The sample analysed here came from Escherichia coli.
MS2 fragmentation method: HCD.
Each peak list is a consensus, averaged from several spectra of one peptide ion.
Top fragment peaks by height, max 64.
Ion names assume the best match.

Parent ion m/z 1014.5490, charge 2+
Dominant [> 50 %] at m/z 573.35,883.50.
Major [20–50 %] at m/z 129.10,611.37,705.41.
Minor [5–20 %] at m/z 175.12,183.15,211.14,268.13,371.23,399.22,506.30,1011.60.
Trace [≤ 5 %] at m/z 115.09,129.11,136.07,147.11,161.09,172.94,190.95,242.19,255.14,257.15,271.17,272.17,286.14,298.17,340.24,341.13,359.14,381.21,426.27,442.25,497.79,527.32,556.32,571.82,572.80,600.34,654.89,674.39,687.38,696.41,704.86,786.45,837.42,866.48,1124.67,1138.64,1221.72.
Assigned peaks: y1 = 175.12, y2 = 272.17, y5 = 600.34, y6 = 687.38, y7 = 786.45, y8 = 883.50, y9 = 1011.60, y9^2 = 506.30, y10 = 1124.67, y11 = 1221.72, y11^2 = 611.37, y12^2 = 654.89, y13^2 = 705.41, y2-17 = 255.14, y8-17 = 866.48, y9-17^2 = 497.79, y13-18^2 = 696.41, int. PL-28 = 183.15, int. PL = 211.14, int. LK = 242.19, int. TSP-18 = 268.13, int. TSP = 286.14, int. SPL = 298.17, int. TSPL = 399.22, int. SPLK = 426.27, imm(R) = 129.11
Candidate: M(ox)SIDRTSPLKPVSTVQPR
Certainty: very high, 99%
Not ruled out: nothing close
Molecular formula: C86H150N26O28S
Intensity explained: 62%
Backbone bonds with an ion: 11 of 17
Protein: Negative regulator of flagellin synthesis (flgM, P0AEM4)
Position in protein: 1-18
Species: Escherichia coli
Order not shown by the fragments: M1-R5, T14-Q16